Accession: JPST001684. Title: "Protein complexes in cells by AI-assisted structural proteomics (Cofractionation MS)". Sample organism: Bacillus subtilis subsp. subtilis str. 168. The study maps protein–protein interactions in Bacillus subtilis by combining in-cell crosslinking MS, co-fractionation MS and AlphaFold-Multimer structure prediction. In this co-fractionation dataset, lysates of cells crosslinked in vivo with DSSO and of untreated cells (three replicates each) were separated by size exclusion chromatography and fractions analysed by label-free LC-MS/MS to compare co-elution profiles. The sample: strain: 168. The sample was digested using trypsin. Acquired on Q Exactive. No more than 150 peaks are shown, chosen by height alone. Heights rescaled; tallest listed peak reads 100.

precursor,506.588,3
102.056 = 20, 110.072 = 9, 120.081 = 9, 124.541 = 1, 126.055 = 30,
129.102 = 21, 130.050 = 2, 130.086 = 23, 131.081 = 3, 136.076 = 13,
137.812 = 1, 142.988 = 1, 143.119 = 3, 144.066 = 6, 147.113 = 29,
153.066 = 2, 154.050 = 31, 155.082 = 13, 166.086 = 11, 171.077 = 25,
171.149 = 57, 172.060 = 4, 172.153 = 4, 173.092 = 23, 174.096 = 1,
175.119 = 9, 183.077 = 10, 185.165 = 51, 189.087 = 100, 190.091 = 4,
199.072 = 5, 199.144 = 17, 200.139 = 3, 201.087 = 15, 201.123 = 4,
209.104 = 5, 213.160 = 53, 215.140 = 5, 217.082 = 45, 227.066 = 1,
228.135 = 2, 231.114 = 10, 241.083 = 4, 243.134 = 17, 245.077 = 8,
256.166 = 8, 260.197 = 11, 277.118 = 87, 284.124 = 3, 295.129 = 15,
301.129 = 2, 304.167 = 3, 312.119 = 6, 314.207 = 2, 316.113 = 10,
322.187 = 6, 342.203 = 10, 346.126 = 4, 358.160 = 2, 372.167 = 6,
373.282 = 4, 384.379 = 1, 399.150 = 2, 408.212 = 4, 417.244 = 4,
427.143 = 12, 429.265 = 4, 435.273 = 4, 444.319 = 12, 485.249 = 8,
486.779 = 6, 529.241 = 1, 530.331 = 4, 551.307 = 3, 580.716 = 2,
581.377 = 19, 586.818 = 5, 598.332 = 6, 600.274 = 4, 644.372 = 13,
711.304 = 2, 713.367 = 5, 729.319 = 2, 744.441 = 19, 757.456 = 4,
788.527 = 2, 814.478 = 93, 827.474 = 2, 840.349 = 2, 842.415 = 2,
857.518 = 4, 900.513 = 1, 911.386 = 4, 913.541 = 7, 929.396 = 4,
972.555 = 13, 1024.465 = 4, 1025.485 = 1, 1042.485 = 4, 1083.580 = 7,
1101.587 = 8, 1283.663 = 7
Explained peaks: 147.113 y1; 260.197 y2; 373.282 y3; 444.319 y4; 581.377 y5; 744.441 y6; 857.518 y7; 429.265 y7^2+; 972.555 y8; 486.779 y8^2+; 1101.587 y9; 551.307 y9^2+; 586.818 y10^2+; 217.082 b2; 346.126 b3; 129.102 y1-H2O; 130.086 y1-NH3; 1083.580 y9-H2O; 1283.663 y11-H2O; 199.072 b2-H2O; 399.150 b4-H2O; 189.087 a2; 316.113 int. AED; 322.187 int. HAL; 358.160 int. EDL; 372.167 int. YHA; 435.273 int. HALI; 485.249 int. LYHA; 529.241 int. DLYH; 102.056 imm E; 110.072 imm H; 136.076 imm Y; 190.091 a2 M+1
Assignment: SEEAEDLYHALIK
Reliability: confident, 99%
Modifications: none | Monoisotopic mass: 1516.7409 Da | Cleavages seen: 11 of 12 | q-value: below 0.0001 | From protein: RsbT co-antagonist protein RsbRC (rsbRC, O31856) | Residues: 121-133 | Residues the ladder does not order: S1-E2